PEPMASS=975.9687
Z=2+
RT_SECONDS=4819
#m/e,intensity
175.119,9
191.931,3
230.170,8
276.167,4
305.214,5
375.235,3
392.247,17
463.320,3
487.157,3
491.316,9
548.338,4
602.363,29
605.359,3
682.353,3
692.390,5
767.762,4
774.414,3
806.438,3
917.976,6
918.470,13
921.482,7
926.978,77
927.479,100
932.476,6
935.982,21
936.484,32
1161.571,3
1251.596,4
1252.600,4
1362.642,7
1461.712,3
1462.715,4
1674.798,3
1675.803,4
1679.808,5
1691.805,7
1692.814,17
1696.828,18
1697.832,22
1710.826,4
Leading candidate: [TMTpro]-SVGGSGGGS[Phospho]FGDNLVTR
ID confidence: very strong, 99%
Mass error: +3.1 ppm
Intensity explained: 65%
Cleavages seen: 12 of 16
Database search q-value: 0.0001
Measured neutral mass: 1949.923 Da
Identified fragments:
- y1, 175.119
- y2, 276.167
- y3, 375.235
- y5, 602.363
- y7, 774.414
- y8, 921.482
- b1, 392.247
- b2, 491.316
- b3, 548.338
- b4, 605.359
- b5, 692.390
- b7, 806.438
- y12-H3PO4, 1161.571
- y15-H3PO4, 1362.642
- y16-H3PO4, 1461.712
- b9-H3PO4, 932.476
- b12-H3PO4, 1251.596
- a2, 463.320
- p-H3PO4(2+), 926.978
- tag ion, 305.214
- p-H3PO4(2+) M+1, 927.479
- b12-H3PO4 M+1, 1252.600
- y16-H3PO4 M+1, 1462.715

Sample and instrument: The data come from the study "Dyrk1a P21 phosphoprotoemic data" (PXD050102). organism=Mus musculus. Cleaved with trypsin. The instrument was Orbitrap Fusion, and the fragmentation method was HCD.